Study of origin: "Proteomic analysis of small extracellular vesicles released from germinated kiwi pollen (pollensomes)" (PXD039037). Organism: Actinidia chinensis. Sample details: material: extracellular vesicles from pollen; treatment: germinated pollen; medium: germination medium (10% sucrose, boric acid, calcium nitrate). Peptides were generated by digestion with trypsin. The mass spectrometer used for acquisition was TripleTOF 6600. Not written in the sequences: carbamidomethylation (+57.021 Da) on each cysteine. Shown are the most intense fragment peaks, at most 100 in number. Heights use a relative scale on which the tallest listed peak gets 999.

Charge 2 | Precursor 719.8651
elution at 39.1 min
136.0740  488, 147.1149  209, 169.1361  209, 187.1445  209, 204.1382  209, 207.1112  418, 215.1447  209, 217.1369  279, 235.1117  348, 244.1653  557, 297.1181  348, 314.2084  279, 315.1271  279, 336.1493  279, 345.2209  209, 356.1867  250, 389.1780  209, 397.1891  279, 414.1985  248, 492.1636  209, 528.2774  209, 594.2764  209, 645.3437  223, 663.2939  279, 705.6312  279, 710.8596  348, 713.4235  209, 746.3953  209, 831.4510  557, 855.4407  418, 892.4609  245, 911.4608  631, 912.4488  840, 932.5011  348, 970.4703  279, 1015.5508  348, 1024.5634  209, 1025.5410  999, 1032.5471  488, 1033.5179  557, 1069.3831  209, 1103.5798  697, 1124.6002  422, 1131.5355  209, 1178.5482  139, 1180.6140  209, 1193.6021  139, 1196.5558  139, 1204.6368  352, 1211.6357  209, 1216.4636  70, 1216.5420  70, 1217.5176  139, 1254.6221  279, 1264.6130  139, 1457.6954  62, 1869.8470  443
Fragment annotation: y1 +K at 147.1149 | y2 +P at 244.1653 | y6 at 713.4235 | y9 +GDF at 1032.5471 | y10 +A at 1103.5798 | y11 +T at 1204.6368 | b2 +SF at 235.1117 | b3 +T at 336.1493 | b4-H2O at 389.1780 | b11-NH3 at 1178.5482 | a2 at 207.1112 | precursor-H2O++ at 710.8596
Proposed peptide: SFTAGDFENLIPK
Confidence: 0.99
Chemical formula: C66H99N15O21
Calculated monoisotopic mass: 1437.7140 Da
Precursor error: +1.1 ppm
Share of listed intensity explained: 24%
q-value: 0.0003
Residues the ladder does not order: S1-F2, G5-F7, E8-I11